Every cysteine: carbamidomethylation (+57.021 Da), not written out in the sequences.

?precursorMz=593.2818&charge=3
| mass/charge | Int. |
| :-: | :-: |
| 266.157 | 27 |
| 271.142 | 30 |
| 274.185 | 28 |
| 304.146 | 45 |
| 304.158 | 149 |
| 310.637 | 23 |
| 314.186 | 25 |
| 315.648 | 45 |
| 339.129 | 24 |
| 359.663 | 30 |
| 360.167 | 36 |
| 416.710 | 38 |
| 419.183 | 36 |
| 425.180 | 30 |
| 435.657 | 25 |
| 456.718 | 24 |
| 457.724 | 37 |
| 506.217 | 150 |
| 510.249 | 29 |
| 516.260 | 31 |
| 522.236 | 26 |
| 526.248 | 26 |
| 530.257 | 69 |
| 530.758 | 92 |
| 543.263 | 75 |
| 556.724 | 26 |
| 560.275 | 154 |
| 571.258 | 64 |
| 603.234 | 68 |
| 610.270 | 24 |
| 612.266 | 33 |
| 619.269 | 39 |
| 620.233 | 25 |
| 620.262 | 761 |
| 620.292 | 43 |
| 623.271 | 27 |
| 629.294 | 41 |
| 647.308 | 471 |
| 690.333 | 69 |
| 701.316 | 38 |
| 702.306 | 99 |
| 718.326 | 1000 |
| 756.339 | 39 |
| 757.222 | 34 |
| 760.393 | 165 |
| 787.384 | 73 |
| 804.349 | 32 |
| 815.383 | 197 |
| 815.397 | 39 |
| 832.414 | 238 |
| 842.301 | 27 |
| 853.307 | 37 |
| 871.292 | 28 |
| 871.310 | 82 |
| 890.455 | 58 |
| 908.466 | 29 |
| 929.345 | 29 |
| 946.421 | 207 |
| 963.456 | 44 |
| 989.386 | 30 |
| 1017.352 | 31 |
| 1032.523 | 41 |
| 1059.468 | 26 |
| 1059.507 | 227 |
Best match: VGHNYFPMIVNSDER (confident, 99%)
Modifications: none
Chemical formula: C78H116N22O24S
Calculated mass: 1776.8254 Da
Backbone bonds with an ion: 9 of 14
Protein match: Membrane alanine aminopeptidase (CCNA_01202, A0A0H3C5Y0)
Taxon: Caulobacter vibrioides
Precursor neutral mass: 1776.824 Da
Annotation:
mz,ion
266.157,a3
304.158,y2
310.637,y5++
359.663,b6++
360.167,y6++
416.710,y7++
419.183,y3
425.180,int NYF
506.217,y4
522.236,y9-NH3++
530.257,b9++
530.758,y9++
543.263,a5
571.258,b5
603.234,y5-NH3
620.262,y5
690.333,a6
702.306,y6-NH3
718.326,b6
787.384,a7
815.383,b7
832.414,y7
946.421,b8
963.456,y8
1059.507,b9

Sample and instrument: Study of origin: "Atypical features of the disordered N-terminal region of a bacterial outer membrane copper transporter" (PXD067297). The biological material was derived from Caulobacter vibrioides NA1000. The sample: strain: NA1000; medium: PYE. Peptides were generated by digestion with trypsin. Analysis was carried out on timsTOF Pro.